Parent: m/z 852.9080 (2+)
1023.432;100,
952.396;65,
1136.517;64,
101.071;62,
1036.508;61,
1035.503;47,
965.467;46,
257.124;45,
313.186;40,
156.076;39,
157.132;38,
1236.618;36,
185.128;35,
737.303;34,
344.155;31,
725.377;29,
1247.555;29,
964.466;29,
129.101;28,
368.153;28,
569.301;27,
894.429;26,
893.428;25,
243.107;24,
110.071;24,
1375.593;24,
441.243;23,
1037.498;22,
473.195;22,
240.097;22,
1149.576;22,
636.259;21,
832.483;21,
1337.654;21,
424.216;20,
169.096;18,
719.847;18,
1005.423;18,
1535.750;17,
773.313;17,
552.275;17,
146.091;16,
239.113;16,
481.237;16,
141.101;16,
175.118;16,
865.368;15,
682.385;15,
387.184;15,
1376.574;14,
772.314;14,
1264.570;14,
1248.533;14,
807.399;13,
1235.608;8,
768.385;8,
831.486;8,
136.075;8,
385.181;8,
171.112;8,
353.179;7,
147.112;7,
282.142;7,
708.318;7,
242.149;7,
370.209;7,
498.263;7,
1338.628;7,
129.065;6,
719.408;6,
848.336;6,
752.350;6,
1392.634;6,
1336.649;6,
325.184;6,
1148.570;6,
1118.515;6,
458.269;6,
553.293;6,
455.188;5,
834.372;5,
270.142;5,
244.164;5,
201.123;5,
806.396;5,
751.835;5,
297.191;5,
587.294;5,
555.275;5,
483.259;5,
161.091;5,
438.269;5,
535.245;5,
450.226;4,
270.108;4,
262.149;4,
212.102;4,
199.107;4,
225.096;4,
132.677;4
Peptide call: ALQQQLASQTYETSH - 0.99
PTMs: none
Molecular formula: C72H113N21O27
Calculated mass: 1703.8115 Da
Precursor error: -5.9 ppm
Organism: Vibrio cholerae
Observed mass: 1703.801 Da
Marked peaks: 156.076 y1, 243.107 y2, 344.155 y3, 473.195 y4, 636.259 y5, 737.303 y6, 865.368 y7, 952.396 y8, 1023.432 y9, 1136.517 y10, 1264.570 y11, 1392.634 y12, 185.128 b2, 313.186 b3, 441.243 b4, 569.301 b5, 682.385 b6, 225.096 y2-18, 455.188 y4-18, 848.336 y7-17, 1005.423 y9-18, 1118.515 y10-18, 1247.555 y11-17, 424.216 b4-17, 552.275 b5-17, 157.132 a2, 242.149 int(LQ), 257.124 int(QQ), 370.209 int(LQQ), 385.181 int(QQQ), 498.263 int(LQQQ), 101.071 immonium Q, 110.071 immonium H, 136.075 immonium Y

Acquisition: The sample was taken from Vibrio cholerae O1 biovar El Tor str. N16961. Conditions of this sample: material: cell lysate immunoprecipitate; genotype: wild type with SPA-tagged vcdP over-expression plasmid; treatment: anti-FLAG pull-down; medium: LB; time: mid-log phase. Digest: trypsin. The measurements used Q Exactive Plus as the mass spectrometer and HCD for fragmentation.